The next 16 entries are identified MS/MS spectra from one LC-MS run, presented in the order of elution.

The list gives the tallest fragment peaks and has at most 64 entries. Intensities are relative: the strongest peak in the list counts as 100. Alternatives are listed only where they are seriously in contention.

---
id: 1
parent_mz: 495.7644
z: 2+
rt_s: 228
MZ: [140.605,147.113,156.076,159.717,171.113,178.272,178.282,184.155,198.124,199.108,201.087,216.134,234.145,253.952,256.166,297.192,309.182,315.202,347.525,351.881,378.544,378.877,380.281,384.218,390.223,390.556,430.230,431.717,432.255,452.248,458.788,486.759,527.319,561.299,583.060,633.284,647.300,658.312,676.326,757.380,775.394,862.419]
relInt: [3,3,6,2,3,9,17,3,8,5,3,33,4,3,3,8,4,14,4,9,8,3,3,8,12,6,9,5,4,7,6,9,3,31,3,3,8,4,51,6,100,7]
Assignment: SKVDEREK
Conf.: very strong, 99%
Not ruled out: none
Elemental formula: C40H71N13O16 | Explained intensity: 67% | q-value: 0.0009
Peak identities: 147.113 y1, 198.124 b2-H2O, 199.108 b2-NH3, 216.134 b2, 297.192 b3-H2O, 315.202 b3, 430.230 b4, 432.255 y3, 452.248 y7++, 486.759 precursor-H2O++, 561.299 y4, 658.312 y5-H2O, 676.326 y5, 757.380 y6-H2O, 775.394 y6

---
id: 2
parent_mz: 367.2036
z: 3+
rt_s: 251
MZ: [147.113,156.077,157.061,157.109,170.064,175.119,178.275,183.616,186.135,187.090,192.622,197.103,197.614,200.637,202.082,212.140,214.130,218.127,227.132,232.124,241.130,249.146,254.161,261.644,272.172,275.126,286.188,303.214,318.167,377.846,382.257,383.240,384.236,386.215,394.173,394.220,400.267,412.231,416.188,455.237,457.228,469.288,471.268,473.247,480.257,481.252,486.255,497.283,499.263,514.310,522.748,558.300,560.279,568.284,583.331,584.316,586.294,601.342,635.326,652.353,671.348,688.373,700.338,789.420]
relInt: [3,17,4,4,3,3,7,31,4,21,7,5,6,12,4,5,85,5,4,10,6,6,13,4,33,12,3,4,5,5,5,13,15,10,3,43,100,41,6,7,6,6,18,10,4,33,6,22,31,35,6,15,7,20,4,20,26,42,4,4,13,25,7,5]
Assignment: RGPTSSNPRK
Conf.: very strong, 99%
Not ruled out: none
Elemental formula: C44H78N18O15 | Explained intensity: 73% | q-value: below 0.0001
Peak identities: 147.113 y1, 186.135 a2, 197.103 b2-NH3, 197.614 b4-H2O++, 200.637 y3++, 202.082 internal-SN, 214.130 b2, 241.130 b5-H2O++, 249.146 y4-NH3++, 254.161 internal-PR, 286.188 y2-NH3, 303.214 y2, 382.257 y3-H2O, 383.240 y3-NH3, 384.236 a4, 394.220 b4-H2O, 400.267 y3, 412.231 b4, 455.237 internal-SNPR, 471.268 a5, 481.252 b5-H2O, 497.283 y4-NH3, 499.263 b5, 514.310 y4, 558.300 a6, 568.284 b6-H2O, 583.331 y5-H2O, 584.316 y5-NH3, 586.294 b6, 601.342 y5, 671.348 y6-NH3, 688.373 y6, 700.338 b7, 789.420 y7

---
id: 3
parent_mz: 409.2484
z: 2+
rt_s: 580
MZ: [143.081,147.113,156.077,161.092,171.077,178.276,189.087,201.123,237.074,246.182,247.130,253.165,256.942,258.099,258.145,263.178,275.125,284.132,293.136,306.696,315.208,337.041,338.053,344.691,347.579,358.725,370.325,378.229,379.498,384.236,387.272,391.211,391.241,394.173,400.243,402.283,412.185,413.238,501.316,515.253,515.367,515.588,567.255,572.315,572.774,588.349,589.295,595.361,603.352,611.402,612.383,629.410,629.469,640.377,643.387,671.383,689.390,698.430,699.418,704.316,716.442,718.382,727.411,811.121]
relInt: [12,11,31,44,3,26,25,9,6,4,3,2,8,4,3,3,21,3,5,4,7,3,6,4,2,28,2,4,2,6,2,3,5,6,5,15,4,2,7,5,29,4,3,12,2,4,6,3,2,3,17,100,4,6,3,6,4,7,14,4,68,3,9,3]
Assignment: TSNLRVK
Conf.: very strong, 99%
Not ruled out: none
Elemental formula: C34H64N12O11 | Explained intensity: 62% | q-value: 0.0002
Peak identities: 147.113 y1, 161.092 a2, 171.077 b2-H2O, 189.087 b2, 246.182 y2, 306.696 y5-NH3++, 315.208 y5++, 358.725 y6++, 384.236 internal-NLR, 400.243 precursor-H2O++, 402.283 y3, 515.367 y4, 572.315 b5, 612.383 y5-NH3, 629.410 y5, 643.387 a6, 671.383 b6, 698.430 y6-H2O, 699.418 y6-NH3, 716.442 y6

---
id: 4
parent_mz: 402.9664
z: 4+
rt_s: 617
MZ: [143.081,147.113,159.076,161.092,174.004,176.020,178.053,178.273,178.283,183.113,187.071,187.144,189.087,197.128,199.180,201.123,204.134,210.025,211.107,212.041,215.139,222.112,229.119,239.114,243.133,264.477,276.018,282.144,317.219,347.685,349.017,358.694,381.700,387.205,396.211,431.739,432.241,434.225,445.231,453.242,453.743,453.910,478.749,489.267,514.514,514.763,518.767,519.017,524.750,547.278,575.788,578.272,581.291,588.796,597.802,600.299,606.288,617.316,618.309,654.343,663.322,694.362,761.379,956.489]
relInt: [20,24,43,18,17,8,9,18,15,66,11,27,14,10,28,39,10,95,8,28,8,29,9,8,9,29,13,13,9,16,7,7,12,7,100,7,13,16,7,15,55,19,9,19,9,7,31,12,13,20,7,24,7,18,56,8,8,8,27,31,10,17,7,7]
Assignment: STLITHQRTHTGEK
Conf.: strong, 90%
Not ruled out: none
Elemental formula: C67H113N23O23 | Explained intensity: 17%
Peak identities: 147.113 y1, 161.092 a2, 189.087 b2, 434.225 y4, 478.749 y8++, 547.278 y9++, 588.796 y10-H2O++, 597.802 y10++, 654.343 y11++, 956.489 y8

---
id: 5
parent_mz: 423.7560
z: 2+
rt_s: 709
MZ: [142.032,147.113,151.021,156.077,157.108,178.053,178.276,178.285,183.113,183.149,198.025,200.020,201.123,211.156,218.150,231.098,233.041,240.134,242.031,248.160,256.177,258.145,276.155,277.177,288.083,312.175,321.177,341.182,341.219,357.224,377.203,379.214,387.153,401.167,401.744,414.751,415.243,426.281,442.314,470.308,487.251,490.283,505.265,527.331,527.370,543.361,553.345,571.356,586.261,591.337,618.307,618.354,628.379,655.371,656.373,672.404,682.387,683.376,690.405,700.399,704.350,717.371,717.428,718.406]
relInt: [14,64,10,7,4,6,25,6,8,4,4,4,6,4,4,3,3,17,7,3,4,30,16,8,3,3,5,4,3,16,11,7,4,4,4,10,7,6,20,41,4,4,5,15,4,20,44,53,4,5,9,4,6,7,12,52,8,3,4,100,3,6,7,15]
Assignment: RVTITEK
Conf.: very strong, 99%
Not ruled out: none
Elemental formula: C36H67N11O12 | Explained intensity: 67% | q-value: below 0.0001
Peak identities: 147.113 y1, 183.113 internal-VT-H2O, 201.123 internal-VT, 231.098 internal-TE, 256.177 b2, 258.145 y2-H2O, 276.155 y2, 277.177 b5-H2O++, 357.224 b3, 377.203 y3, 414.751 precursor-H2O++, 415.243 precursor-NH3++, 442.314 a4, 470.308 b4, 490.283 y4, 543.361 a5, 553.345 b5-H2O, 571.356 b5, 591.337 y5, 672.404 a6, 682.387 b6-H2O, 683.376 b6-NH3, 690.405 y6, 700.399 b6

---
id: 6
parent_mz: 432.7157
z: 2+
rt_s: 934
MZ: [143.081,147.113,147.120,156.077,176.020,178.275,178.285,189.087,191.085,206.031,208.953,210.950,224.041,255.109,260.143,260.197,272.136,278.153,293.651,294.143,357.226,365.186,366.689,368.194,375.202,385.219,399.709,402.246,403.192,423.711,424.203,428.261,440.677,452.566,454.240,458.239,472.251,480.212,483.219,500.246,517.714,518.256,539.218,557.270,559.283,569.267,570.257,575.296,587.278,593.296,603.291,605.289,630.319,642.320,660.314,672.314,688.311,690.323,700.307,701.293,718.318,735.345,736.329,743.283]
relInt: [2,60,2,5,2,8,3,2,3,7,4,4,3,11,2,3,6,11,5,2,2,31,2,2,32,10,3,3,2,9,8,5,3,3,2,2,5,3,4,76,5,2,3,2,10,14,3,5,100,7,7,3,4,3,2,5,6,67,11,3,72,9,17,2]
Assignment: DRLDSMK
Conf.: very strong, 99%
Not ruled out: none
Elemental formula: C34H61N11O13S | Explained intensity: 79% | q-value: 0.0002
Peak identities: 147.113 y1, 255.109 b2-NH3, 260.143 y2-H2O, 272.136 b2, 278.153 y2, 294.143 b5++, 357.226 a3, 365.186 y3, 366.689 y6-NH3++, 368.194 b3-NH3, 375.202 y6++, 385.219 b3, 423.711 precursor-H2O++, 424.203 precursor-NH3++, 472.251 a4, 480.212 y4, 483.219 b4-NH3, 500.246 b4, 559.283 a5, 569.267 b5-H2O, 570.257 b5-NH3, 587.278 b5, 593.296 y5, 690.323 a6, 700.307 b6-H2O, 701.293 b6-NH3, 718.318 b6

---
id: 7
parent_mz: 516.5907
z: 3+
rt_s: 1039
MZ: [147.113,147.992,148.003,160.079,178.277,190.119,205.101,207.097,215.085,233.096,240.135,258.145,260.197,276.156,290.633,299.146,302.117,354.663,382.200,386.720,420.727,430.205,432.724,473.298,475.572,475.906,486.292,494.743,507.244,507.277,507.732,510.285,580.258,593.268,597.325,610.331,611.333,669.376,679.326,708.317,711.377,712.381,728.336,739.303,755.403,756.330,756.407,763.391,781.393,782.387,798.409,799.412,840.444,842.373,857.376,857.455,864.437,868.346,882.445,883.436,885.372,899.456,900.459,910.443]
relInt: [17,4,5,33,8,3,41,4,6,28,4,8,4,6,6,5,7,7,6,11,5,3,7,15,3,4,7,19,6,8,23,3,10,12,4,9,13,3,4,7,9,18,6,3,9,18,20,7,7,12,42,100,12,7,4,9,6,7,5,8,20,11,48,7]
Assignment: RHNGDQPEQPELK
Conf.: strong, 90%
Not ruled out: none
Elemental formula: C64H102N22O23 | Explained intensity: 11% | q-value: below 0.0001
Peak identities: 147.113 y1, 260.197 y2, 276.156 b2-H2O, 290.633 b5++, 354.663 b6++, 420.727 y7++, 486.292 y4, 580.258 b5, 597.325 y5-NH3, 708.317 b6, 840.444 y7

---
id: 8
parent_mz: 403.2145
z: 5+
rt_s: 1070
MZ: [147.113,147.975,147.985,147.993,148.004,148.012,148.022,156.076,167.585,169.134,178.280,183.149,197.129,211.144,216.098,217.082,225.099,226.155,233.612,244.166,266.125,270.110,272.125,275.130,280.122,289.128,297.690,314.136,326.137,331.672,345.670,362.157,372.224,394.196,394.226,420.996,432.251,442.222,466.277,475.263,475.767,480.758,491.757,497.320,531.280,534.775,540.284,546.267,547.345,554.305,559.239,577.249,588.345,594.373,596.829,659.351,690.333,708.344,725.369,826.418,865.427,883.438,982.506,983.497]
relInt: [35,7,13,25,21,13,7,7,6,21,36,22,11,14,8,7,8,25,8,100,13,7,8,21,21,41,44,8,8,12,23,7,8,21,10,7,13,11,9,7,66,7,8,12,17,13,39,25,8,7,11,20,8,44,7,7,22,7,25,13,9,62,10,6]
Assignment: HSHSQLPVGTGNKRPGDPK
Conf.: strong, 90%
Not ruled out: none
Elemental formula: C85H138N30O27 | Explained intensity: 36% | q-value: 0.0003
Peak identities: 147.113 y1, 216.098 internal-GTG, 225.099 b2, 226.155 y2-H2O, 244.166 y2, 270.110 internal-PGD, 280.122 b5-H2O++, 289.128 b5++, 345.670 b6++, 362.157 b3, 394.196 b7++, 475.767 y9-H2O++, 559.239 b5-H2O, 577.249 b5, 690.333 b6

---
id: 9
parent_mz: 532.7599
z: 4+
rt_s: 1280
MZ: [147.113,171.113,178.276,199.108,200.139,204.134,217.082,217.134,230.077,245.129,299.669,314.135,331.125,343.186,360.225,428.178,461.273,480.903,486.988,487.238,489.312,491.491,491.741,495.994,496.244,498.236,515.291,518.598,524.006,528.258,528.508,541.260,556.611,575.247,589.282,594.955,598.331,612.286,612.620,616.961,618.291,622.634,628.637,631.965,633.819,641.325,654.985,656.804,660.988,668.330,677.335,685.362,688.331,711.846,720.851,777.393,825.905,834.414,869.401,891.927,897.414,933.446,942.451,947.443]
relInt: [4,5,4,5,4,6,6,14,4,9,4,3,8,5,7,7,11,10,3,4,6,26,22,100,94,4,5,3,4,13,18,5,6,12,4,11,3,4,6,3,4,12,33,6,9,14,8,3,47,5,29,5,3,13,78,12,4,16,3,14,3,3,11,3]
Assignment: FPTDNISSSNRSHSHTGVGK
Conf.: very strong, 99%
Not ruled out: none
Elemental formula: C88H138N30O32 | Explained intensity: 80% | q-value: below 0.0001
Peak identities: 147.113 y1, 171.113 internal-PT-CO, 199.108 internal-PT, 204.134 y2, 217.082 internal-TD, 217.134 a2, 230.077 internal-DN, 245.129 b2, 299.669 y6++, 314.135 internal-PTD, 331.125 internal-TDN, 343.186 y7++, 360.225 y4, 428.178 internal-PTDN, 461.273 y5, 480.903 y14+++, 495.994 y19++++, 496.244 y19++++ isotope, 518.598 y15+++, 528.258 precursor-H2O++++, 528.508 precursor-NH3++++, 541.260 internal-PTDNI, 556.611 y16+++, 575.247 b5, 594.955 y17+++, 598.331 y6, 628.637 y18+++, 633.819 y12++, 660.988 y19+++, 677.335 y13++, 685.362 y7, 688.331 b6, 711.846 y14-H2O++, 720.851 y14++, 777.393 y15++, 825.905 y16-NH3++, 834.414 y16++, 891.927 y17++, 933.446 y18-H2O++, 942.451 y18++

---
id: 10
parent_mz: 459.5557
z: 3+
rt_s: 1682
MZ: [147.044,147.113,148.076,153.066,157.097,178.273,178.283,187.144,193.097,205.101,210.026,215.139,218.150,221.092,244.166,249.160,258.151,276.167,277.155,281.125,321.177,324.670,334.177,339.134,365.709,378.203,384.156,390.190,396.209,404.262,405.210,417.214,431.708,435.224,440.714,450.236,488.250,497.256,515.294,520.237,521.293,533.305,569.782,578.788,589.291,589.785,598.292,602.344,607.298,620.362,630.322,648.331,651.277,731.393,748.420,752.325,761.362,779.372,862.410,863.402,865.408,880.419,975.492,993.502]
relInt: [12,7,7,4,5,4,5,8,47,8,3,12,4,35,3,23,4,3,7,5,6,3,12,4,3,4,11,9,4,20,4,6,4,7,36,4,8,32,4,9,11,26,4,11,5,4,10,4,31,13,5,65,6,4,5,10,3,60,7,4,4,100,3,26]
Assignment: YGYLTMDETRK
Conf.: very strong, 99%
Not ruled out: none
Elemental formula: C60H93N15O20S | Explained intensity: 79% | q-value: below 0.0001
Peak identities: 147.113 y1, 187.144 internal-LT-CO, 193.097 a2, 215.139 internal-LT, 221.092 b2, 249.160 internal-YL-CO, 258.151 y4-H2O++, 277.155 internal-YL, 324.670 y5++, 334.177 internal-GYL, 378.203 internal-YLT, 384.156 b3, 390.190 y6++, 404.262 y3, 431.708 y7-H2O++, 435.224 internal-GYLT, 440.714 y7++, 488.250 y8-H2O++, 497.256 y8++, 515.294 y4-H2O, 533.305 y4, 569.782 y9-H2O++, 578.788 y9++, 598.292 b5, 607.298 y10++, 630.322 y5-H2O, 648.331 y5, 761.362 y6-H2O, 779.372 y6, 862.410 y7-H2O, 880.419 y7, 975.492 y8-H2O, 993.502 y8

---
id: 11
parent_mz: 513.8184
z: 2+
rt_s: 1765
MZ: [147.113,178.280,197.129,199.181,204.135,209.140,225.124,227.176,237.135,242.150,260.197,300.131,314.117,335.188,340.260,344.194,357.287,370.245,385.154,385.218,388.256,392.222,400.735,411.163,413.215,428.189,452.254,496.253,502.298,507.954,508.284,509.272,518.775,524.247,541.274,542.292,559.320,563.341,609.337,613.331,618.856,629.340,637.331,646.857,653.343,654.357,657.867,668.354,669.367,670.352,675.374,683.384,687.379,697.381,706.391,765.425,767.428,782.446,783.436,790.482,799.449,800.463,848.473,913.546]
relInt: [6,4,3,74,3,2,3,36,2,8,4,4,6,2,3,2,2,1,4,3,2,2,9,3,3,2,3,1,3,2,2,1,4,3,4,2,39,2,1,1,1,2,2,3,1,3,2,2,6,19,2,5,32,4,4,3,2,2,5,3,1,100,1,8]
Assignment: LILQGNQIK
Conf.: very strong, 99%
Not ruled out: none
Elemental formula: C46H83N13O13 | Explained intensity: 76% | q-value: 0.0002
Peak identities: 147.113 y1, 199.181 a2, 227.176 b2, 242.150 internal-LQ, 260.197 y2, 300.131 internal-QGN, 340.260 b3, 344.194 y6++, 370.245 y3-H2O, 388.256 y3, 392.222 y7-NH3++, 400.735 y7++, 413.215 internal-LQGN, 428.189 internal-QGNQ, 502.298 y4, 542.292 y5-NH3, 559.320 y5, 670.352 y6-NH3, 687.379 y6, 783.436 y7-NH3, 800.463 y7, 913.546 y8

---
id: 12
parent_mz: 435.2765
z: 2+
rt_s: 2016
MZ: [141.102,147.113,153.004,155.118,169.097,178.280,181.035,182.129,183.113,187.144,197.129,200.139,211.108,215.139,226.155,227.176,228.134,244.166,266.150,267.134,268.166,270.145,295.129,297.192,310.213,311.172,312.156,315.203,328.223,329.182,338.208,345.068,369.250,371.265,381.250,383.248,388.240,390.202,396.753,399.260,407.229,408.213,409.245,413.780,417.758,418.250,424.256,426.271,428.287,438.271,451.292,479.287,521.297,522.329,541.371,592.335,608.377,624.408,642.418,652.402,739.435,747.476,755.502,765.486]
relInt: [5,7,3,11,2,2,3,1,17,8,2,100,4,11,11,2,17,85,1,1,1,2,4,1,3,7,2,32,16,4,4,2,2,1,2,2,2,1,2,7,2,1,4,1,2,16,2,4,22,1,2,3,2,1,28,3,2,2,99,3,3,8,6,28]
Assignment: NLTLLAPK
Conf.: very strong, 99%
Not ruled out: none
Elemental formula: C40H72N10O11 | Explained intensity: 78% | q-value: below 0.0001
Peak identities: 141.102 internal-AP-CO, 147.113 y1, 169.097 internal-AP, 187.144 internal-LT-CO, 197.129 internal-LT-H2O, 200.139 a2, 211.108 b2-NH3, 215.139 internal-LT, 226.155 y2-H2O, 227.176 internal-LL, 228.134 b2, 244.166 y2, 297.192 y3-H2O, 310.213 internal-LTL-H2O, 311.172 b3-H2O, 312.156 b3-NH3, 315.203 y3, 328.223 internal-LTL, 329.182 b3, 369.250 y7-H2O++, 399.260 internal-TLLA, 424.256 b4-H2O, 426.271 precursor-H2O++, 428.287 y4, 541.371 y5, 608.377 b6-H2O, 624.408 y6-H2O, 642.418 y6, 755.502 y7

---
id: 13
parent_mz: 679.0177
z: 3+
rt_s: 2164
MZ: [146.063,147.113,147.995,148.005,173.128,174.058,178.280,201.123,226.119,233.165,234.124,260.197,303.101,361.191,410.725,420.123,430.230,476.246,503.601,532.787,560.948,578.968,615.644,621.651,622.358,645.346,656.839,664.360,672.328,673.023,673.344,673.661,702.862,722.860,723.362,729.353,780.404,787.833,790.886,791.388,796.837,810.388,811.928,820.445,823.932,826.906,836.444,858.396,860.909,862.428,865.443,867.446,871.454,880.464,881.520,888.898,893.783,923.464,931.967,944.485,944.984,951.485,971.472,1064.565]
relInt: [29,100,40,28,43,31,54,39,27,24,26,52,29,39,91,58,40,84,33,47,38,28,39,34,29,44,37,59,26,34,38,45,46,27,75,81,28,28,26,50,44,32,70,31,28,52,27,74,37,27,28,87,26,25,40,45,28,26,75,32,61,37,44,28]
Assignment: NRHEIAVMLLEGGANPDAK
Conf.: very strong, 99%
Not ruled out: none
Elemental formula: C86H143N27O28S | Explained intensity: 29% | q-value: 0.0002
Peak identities: 147.113 y1, 201.123 y2-NH3, 361.191 b6++, 410.725 b7++, 430.230 y4, 476.246 b8++, 532.787 b9++, 672.328 y7, 673.344 precursor-NH3+++, 729.353 y8, 820.445 b7, 858.396 y9, 951.485 b8, 971.472 y10, 1064.565 b9

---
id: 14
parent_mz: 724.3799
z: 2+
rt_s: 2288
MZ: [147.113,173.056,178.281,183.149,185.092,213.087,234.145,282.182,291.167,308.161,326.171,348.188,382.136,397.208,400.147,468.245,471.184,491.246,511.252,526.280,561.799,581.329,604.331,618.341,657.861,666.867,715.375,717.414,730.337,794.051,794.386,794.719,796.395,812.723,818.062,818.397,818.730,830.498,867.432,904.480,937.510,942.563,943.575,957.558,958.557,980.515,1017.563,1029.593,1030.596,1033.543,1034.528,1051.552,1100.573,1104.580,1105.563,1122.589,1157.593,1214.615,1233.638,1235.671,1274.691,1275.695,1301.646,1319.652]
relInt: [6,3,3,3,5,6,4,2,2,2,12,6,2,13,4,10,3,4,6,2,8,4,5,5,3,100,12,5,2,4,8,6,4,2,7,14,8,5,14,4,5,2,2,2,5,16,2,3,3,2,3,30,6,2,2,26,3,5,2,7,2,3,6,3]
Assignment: DPLAALAREYGGSK
Conf.: very strong, 99%
Not ruled out: none
Elemental formula: C63H102N18O21 | Explained intensity: 73% | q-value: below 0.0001
Peak identities: 147.113 y1, 185.092 a2, 213.087 b2, 234.145 y2, 282.182 internal-PLA, 291.167 y3, 308.161 b3-H2O, 326.171 b3, 348.188 y4, 397.208 b4, 468.245 b5, 511.252 y5, 526.280 y10++, 561.799 y11++, 581.329 b6, 618.341 y12++, 657.861 y13-H2O++, 666.867 y13++, 715.375 precursor-H2O++, 796.395 y7, 867.432 y8, 937.510 b9, 980.515 y9, 1033.543 y10-H2O, 1034.528 y10-NH3, 1051.552 y10, 1100.573 b10, 1104.580 y11-H2O, 1105.563 y11-NH3, 1122.589 y11, 1157.593 b11, 1214.615 b12, 1235.671 y12, 1301.646 b13

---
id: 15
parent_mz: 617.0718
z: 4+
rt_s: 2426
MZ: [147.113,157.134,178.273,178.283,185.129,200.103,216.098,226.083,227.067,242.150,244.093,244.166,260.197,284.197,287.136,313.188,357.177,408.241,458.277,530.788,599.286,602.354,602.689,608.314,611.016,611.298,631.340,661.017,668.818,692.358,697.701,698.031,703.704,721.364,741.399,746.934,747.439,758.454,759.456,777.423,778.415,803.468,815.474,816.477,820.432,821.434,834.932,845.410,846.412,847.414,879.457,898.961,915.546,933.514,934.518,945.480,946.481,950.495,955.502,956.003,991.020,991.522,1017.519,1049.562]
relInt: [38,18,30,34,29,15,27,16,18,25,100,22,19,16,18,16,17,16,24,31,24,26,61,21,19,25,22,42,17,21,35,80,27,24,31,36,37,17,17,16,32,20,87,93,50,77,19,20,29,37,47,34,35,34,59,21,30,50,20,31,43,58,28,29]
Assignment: DQLQALQDSEREHTEALQLLK
Conf.: very strong, 99%
Not ruled out: none
Elemental formula: C104H173N31O38 | Explained intensity: 30% | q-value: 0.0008
Peak identities: 147.113 y1, 216.098 a2, 226.083 b2-H2O, 227.067 b2-NH3, 244.093 b2, 260.197 y2, 313.188 internal-LQA, 357.177 b3, 458.277 y8++, 661.017 y17+++, 703.704 y18+++, 741.399 y19+++, 777.423 y13++, 834.932 y14++, 898.961 y15++, 915.546 y8, 955.502 y16++, 956.003 y16++ isotope, 991.020 y17++, 991.522 y17++ isotope

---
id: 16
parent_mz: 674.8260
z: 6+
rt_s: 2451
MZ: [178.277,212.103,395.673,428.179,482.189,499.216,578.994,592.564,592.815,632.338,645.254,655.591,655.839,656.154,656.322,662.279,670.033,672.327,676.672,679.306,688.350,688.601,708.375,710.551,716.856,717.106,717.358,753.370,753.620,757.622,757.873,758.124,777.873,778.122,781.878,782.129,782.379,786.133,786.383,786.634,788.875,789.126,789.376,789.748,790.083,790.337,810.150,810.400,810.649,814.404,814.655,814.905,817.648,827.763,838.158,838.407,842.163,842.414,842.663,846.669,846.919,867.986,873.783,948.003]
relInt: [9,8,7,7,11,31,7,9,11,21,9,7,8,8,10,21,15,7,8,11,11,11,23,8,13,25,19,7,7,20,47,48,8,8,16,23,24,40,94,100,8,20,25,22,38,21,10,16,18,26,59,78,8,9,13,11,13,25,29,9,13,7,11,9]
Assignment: NPTDAYQLNYDMHNPFDIC[Carbamidomethyl]AASYRPIYRGKPVEK
Conf.: strong, 90%
Not ruled out: none
Elemental formula: C180H267N49O54S2 | Explained intensity: 20% | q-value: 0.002
Peak identities: 212.103 b2, 428.179 b4, 482.189 b5-NH3, 499.216 b5, 578.994 y15+++, 632.338 y16+++, 645.254 b6-NH3, 662.279 b6, 670.033 y17+++, 708.375 y18+++, 789.748 y20+++, 790.083 y20+++ isotope, 790.337 b7, 827.763 y21+++, 867.986 y15++, 948.003 y16++

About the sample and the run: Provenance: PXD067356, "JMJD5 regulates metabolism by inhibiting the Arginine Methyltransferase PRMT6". Organisms in this study: Homo sapiens and Mus musculus. Sample details: genotype: JMJD5 catalytically dead mutant. Digestion: trypsin. MS/MS on Orbitrap Fusion Lumos, fragmentation by HCD.